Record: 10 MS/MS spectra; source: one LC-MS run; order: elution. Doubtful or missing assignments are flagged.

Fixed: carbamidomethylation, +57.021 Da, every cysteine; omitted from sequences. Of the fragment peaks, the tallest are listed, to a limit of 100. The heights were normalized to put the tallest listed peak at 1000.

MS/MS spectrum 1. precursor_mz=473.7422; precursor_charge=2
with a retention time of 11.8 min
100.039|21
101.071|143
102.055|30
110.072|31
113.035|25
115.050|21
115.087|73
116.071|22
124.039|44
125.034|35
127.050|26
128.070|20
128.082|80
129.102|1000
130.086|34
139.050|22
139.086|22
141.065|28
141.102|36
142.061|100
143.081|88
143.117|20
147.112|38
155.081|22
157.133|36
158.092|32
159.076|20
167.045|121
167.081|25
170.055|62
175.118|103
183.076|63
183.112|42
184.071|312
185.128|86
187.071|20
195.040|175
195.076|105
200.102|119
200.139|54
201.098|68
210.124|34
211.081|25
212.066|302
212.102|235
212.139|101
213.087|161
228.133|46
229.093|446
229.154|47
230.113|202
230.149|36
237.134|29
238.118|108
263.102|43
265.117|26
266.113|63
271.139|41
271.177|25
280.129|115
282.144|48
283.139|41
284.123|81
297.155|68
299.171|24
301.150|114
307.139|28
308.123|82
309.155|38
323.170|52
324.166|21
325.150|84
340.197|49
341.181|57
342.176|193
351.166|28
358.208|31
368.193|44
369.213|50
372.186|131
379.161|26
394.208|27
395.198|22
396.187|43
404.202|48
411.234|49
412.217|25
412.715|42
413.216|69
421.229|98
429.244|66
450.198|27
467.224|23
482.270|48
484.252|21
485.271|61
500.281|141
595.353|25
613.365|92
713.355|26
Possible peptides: unassigned
Measured neutral mass: 945.470 Da

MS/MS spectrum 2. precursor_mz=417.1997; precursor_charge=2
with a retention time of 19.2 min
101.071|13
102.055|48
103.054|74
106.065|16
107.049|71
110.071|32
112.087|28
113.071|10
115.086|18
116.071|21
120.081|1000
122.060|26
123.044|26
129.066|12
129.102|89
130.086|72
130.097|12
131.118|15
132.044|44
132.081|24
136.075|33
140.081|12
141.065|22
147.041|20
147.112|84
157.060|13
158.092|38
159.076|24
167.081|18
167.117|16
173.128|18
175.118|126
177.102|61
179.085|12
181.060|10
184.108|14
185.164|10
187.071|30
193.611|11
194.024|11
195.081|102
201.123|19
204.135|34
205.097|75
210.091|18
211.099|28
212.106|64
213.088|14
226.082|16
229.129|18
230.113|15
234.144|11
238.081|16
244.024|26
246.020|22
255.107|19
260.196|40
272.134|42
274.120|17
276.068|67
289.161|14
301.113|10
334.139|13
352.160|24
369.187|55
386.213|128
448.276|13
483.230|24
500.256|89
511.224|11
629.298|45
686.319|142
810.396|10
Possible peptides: not identified
Measured neutral mass: 832.385 Da

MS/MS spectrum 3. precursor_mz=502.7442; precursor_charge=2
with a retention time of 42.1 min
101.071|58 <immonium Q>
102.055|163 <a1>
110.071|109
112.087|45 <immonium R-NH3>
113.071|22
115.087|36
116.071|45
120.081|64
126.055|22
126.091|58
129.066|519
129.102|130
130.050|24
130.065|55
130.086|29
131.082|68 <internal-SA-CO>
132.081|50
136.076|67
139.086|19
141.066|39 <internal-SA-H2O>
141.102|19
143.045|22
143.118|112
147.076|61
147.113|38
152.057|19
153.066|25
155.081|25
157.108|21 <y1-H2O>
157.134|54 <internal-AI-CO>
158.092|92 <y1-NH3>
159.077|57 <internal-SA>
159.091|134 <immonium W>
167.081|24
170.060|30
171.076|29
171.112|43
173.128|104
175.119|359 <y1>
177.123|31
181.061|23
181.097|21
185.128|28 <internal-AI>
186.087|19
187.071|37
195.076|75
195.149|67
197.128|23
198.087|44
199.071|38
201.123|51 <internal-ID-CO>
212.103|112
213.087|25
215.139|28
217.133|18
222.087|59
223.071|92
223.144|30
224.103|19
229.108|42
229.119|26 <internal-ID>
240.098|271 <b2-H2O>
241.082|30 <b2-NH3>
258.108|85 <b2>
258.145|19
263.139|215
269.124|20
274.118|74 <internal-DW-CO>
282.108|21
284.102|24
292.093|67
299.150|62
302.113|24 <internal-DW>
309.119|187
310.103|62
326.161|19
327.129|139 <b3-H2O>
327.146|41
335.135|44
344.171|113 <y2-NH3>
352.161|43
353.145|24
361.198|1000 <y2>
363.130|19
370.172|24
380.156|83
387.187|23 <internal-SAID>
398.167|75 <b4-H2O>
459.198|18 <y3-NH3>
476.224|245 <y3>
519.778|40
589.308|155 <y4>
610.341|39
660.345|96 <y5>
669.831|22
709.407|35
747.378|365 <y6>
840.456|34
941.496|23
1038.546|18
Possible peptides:
  EQSAIDWR (0.99)
Formula: C43H65N13O15
Explained intensity: 51%
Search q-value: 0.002
Measured neutral mass: 1003.474 Da
Order taken from the database: E1-Q2

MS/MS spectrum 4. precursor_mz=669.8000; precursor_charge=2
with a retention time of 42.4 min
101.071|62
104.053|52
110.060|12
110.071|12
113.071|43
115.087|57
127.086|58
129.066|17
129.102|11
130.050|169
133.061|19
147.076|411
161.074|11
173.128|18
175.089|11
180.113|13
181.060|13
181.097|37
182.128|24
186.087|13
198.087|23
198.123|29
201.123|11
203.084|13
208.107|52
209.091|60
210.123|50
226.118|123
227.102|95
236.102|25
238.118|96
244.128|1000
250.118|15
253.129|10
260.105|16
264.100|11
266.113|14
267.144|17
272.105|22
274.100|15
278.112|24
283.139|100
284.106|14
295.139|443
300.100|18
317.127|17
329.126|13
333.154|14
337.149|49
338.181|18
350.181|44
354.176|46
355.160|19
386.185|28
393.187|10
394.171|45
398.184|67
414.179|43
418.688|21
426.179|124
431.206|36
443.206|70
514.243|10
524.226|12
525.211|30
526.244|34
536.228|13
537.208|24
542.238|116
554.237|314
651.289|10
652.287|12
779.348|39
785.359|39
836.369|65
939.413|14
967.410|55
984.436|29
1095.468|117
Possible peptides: no confident match
Measured neutral mass: 1337.585 Da

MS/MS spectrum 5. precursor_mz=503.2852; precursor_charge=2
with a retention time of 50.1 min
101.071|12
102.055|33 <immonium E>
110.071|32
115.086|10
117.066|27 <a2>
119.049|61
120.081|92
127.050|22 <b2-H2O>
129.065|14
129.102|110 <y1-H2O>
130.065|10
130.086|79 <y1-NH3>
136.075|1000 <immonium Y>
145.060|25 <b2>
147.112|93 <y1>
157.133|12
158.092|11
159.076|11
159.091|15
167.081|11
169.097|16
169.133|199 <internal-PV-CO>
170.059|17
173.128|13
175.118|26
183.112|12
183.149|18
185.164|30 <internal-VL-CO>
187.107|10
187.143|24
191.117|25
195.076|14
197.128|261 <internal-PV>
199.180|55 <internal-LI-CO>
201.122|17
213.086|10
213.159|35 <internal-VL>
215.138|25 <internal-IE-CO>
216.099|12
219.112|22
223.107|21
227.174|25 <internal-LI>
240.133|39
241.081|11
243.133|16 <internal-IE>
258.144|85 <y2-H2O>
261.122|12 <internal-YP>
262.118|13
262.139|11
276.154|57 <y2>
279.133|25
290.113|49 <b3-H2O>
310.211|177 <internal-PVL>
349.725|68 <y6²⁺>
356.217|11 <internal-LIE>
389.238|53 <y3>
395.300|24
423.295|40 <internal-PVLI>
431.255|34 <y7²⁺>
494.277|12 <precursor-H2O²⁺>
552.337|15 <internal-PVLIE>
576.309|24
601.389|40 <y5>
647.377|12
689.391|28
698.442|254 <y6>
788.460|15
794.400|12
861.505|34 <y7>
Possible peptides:
  GSYPVLIEK (0.90)
Formula: C47H76N10O14
Explained intensity: 80%
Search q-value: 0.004
Measured neutral mass: 1004.556 Da
Order taken from the database: G1-S2, V5-L6

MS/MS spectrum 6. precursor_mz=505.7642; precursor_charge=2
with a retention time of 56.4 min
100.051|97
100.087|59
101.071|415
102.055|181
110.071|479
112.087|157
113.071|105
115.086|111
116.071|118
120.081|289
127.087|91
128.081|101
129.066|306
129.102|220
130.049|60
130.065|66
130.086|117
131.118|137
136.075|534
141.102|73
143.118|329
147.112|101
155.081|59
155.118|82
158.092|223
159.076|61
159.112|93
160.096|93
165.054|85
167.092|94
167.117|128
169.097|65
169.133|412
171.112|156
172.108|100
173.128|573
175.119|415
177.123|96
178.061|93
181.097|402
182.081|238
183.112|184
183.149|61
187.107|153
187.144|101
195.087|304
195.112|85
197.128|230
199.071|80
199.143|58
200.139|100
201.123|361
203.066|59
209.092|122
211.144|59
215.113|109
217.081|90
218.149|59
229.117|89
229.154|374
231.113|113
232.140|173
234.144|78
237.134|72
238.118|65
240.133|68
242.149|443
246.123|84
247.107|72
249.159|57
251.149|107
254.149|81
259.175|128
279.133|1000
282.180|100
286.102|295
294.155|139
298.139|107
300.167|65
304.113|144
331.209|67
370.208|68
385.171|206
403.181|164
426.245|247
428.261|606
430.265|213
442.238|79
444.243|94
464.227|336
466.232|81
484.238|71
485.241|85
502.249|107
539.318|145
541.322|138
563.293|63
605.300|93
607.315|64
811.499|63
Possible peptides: unassigned
Measured neutral mass: 1009.514 Da

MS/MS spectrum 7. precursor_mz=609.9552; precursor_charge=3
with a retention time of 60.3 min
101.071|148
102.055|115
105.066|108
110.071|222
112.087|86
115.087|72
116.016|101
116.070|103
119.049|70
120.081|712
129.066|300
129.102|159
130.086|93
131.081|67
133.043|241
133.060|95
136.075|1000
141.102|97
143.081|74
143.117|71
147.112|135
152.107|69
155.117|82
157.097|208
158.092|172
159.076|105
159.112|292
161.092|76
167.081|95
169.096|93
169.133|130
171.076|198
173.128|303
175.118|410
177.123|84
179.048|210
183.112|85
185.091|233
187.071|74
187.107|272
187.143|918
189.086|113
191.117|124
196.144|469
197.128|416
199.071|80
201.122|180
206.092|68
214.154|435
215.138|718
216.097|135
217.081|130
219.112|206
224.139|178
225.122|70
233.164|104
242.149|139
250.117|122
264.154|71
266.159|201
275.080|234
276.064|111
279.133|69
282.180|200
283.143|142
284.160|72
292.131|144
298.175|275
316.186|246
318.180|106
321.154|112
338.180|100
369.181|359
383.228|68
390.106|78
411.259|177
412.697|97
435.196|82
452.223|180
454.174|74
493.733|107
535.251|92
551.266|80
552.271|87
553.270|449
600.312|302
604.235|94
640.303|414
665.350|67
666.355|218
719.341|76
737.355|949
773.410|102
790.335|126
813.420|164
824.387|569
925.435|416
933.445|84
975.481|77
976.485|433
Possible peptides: no confident match
Measured neutral mass: 1826.844 Da

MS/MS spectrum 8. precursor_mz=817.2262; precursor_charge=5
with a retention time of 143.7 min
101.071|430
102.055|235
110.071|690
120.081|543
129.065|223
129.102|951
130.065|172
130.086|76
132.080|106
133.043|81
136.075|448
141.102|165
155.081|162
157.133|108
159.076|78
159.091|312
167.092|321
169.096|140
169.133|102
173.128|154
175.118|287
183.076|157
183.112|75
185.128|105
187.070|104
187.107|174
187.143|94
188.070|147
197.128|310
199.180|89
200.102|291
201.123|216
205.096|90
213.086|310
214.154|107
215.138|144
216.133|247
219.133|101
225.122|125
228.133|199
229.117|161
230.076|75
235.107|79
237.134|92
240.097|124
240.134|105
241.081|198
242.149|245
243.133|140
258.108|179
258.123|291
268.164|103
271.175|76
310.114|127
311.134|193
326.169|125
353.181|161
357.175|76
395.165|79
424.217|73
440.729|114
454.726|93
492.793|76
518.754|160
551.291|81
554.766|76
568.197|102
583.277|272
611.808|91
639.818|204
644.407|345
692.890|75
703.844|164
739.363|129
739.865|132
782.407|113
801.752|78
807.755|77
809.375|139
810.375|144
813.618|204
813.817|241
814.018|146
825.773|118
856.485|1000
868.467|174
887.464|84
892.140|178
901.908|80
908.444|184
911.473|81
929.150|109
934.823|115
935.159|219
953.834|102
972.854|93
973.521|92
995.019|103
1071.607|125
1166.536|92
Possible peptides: no peptide assigned
Measured neutral mass: 4081.095 Da

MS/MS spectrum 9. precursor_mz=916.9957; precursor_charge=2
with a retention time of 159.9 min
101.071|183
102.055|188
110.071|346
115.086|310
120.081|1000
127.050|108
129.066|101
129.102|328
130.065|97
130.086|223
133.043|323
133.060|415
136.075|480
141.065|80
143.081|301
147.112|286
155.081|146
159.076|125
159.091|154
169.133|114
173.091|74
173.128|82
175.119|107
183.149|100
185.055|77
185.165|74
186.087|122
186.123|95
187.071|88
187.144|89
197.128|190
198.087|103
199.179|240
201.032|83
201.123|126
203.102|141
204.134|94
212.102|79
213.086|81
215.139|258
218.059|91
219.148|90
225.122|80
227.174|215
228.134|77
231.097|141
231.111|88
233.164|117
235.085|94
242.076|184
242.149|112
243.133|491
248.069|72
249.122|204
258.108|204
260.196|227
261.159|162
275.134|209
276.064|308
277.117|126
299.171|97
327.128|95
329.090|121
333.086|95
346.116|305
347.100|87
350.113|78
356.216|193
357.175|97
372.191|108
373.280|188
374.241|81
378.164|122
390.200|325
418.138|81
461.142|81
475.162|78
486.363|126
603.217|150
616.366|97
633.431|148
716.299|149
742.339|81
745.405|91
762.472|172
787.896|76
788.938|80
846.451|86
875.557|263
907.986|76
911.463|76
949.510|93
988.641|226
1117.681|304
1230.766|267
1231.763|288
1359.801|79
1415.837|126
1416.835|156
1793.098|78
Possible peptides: none found
Measured neutral mass: 1831.977 Da

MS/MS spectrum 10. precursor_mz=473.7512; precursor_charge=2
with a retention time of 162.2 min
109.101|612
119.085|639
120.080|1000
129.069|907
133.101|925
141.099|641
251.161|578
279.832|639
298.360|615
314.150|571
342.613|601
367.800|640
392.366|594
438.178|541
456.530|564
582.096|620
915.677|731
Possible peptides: unassigned
Measured neutral mass: 945.488 Da

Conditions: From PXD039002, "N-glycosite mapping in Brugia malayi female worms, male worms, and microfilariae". The specimen is from Brugia malayi. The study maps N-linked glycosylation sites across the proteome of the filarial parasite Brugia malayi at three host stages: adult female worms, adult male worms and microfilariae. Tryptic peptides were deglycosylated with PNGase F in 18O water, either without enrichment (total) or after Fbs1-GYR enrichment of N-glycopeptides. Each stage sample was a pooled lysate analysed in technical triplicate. Conditions of this sample: material: microfilariae; time: microfilariae; treatment: PNGase F deglycosylation in 18O water; extract: total tryptic peptides (no enrichment). The digesting enzyme was trypsin. Fragmentation by HCD; spectra measured on Q Exactive.